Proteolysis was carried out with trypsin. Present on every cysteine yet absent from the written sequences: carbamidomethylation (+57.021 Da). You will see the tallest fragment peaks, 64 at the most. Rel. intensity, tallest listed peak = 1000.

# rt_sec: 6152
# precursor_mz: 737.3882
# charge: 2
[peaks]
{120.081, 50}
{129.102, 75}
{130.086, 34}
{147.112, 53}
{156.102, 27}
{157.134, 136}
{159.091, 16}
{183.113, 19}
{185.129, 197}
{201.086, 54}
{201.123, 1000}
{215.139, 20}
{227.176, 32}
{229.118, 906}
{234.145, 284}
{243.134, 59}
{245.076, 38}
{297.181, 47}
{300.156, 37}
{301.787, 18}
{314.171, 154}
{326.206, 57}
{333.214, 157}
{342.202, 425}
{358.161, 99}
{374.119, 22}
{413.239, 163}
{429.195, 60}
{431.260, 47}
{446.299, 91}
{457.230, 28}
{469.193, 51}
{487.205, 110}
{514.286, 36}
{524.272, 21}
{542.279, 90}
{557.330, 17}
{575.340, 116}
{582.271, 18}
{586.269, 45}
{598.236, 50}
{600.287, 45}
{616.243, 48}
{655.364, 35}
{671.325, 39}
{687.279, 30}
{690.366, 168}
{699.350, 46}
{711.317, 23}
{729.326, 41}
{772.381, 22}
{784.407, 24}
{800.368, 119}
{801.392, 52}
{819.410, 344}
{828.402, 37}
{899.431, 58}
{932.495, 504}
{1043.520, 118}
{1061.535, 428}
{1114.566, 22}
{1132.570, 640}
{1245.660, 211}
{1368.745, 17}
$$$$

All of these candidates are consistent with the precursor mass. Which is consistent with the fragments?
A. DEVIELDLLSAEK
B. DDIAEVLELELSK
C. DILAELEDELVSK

Answer: C
b and y ions matched in the spectrum: 5 for A, 2 for B and 18 for C.

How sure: firm, 99%
Ion assignments: 147.112 y1+, 234.145 y2+, 333.214 y3+, 446.299 y4+, 575.340 y5+, 690.366 y6+, 819.410 y7+, 932.495 y8+, 1061.535 y9+, 1132.570 y10+, 1245.660 y11+, 229.118 b2+, 342.202 b3+, 413.239 b4+, 542.279 b5+, 655.364 b6+, 784.407 b7+, 899.431 b8+, 129.102 y1-H2O+, 130.086 y1-NH3+, 557.330 y5-H2O+, 801.392 y7-H2O+, 1043.520 y9-H2O+, 1114.566 y10-H2O+, 524.272 b5-H2O+, 201.123 a2+, 514.286 a5+, 157.134 int LA-CO, 185.129 int LA, 201.086 int AE, 215.139 int EL-CO, 227.176 int IL, 243.134 int EL, 245.076 int ED, 314.171 int LAE, 358.161 int LED, 374.119 int EDE, 457.230 int DELV, 487.205 int ELED